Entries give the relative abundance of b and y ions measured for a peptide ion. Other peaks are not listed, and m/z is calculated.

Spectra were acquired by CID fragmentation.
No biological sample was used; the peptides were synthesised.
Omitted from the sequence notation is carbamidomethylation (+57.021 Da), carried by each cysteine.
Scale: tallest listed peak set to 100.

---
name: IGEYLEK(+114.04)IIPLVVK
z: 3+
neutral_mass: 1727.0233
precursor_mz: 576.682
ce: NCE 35
x: [246.181, 278.197, 300.155, 334.739, 458.334, 463.219, 474.245, 512.350, 530.787, 555.386, 587.329, 633.413, 668.471, 705.345, 714.945, 741.932, 779.466, 781.555, 791.466, 807.977, 947.483, 1060.567, 1173.651]
intensity: [1.0, 6.0, 2.0, 4.0, 2.0, 7.0, 4.0, 9.0, 8.0, 100.0, 4.0, 3.0, 19.0, 22.0, 2.0, 2.0, 6.0, 7.0, 1.0, 7.0, 4.0, 11.0, 1.0]
annotation: ["y2", "y5++", "b3", "y6++", "y4", "b4", "b7++", "y8++", "b8++", "y5", "b9++", "y10++", "y6", "b6", "y11++", "b12++", "y12++", "y7", "b13++", "y13++", "b7", "b8", "b9"]

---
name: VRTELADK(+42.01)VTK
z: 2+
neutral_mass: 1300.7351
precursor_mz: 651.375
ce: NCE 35
x: [248.160, 256.177, 347.229, 357.224, 478.264, 486.267, 517.334, 527.798, 578.322, 599.351, 601.841, 632.361, 670.388, 703.398, 785.415, 816.483, 945.525, 955.521, 1046.573, 1054.589, 1155.637]
intensity: [22.0, 5.0, 6.0, 3.0, 12.0, 16.0, 74.0, 3.0, 17.0, 10.0, 2.0, 8.0, 13.0, 10.0, 100.0, 19.0, 4.0, 43.0, 17.0, 69.0, 22.0]
annotation: ["y2", "b2", "y3", "b3", "b8++", "b4", "y4", "b9++", "b10++", "b5", "y10++", "y5", "b6", "y6", "b7", "y7", "y8", "b8", "y9", "b9", "b10"]

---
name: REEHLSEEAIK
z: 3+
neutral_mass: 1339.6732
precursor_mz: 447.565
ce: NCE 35
x: [130.602, 147.113, 260.197, 276.630, 286.151, 331.234, 333.172, 376.688, 395.221, 415.194, 441.209, 460.277, 463.751, 505.731, 528.272, 541.249, 552.253, 589.319, 597.791, 665.337, 676.351, 752.369, 789.435, 1081.491]
intensity: [4.0, 10.0, 2.0, 52.0, 13.0, 11.0, 29.0, 16.0, 24.0, 17.0, 95.0, 6.0, 4.0, 38.0, 10.0, 91.0, 100.0, 19.0, 7.0, 7.0, 90.0, 3.0, 24.0, 4.0]
annotation: ["y2++", "y1", "y2", "b4++", "b2", "y3", "b5++", "b6++", "y7++", "b3", "b7++", "y4", "y8++", "b8++", "y9++", "b9++", "b4", "y5", "b10++", "b5", "y6", "b6", "y7", "b9"]